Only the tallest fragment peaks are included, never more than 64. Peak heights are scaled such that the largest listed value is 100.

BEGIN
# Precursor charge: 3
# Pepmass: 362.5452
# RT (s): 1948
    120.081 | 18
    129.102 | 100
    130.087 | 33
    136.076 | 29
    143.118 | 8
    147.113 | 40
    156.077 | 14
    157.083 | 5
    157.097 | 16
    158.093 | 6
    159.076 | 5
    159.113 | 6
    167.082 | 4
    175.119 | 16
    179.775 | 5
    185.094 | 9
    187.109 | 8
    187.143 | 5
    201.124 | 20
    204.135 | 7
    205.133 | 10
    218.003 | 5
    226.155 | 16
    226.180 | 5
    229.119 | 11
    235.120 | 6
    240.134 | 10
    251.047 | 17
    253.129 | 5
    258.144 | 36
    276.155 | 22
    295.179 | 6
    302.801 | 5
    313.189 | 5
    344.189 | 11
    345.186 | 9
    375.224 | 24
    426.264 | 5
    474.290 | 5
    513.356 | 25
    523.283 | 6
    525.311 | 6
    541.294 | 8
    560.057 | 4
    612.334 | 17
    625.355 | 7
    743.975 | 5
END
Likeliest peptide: SPKIDAVVEK
Chance of being right: 0.50
Not ruled out: SPKLDAVVEK (confidence 0.50)
These differ only by I and L, which have the same mass.
Measured neutral mass: 1084.614 Da
Peak assignments for the first candidate: 147.113 y1 | 276.155 y2 | 375.224 y3 | 474.290 y4 | 185.094 b2 | 313.189 b3 | 157.097 b3^2+ | 426.264 b4 | 541.294 b5 | 612.334 b6 | 129.102 y1-H2O | 130.087 y1-NH3 | 258.144 y2-H2O | 167.082 b2-H2O | 295.179 b3-H2O | 523.283 b5-H2O

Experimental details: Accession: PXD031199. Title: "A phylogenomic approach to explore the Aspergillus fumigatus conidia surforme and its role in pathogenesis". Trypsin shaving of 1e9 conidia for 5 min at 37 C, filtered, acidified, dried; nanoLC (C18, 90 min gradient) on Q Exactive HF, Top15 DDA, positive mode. Conditions of this sample: material: conidial surface peptides (trypsin shaving); medium: potato dextrose agar. The enzyme used for digestion was trypsin. The instrument in this experiment was Q Exactive HF.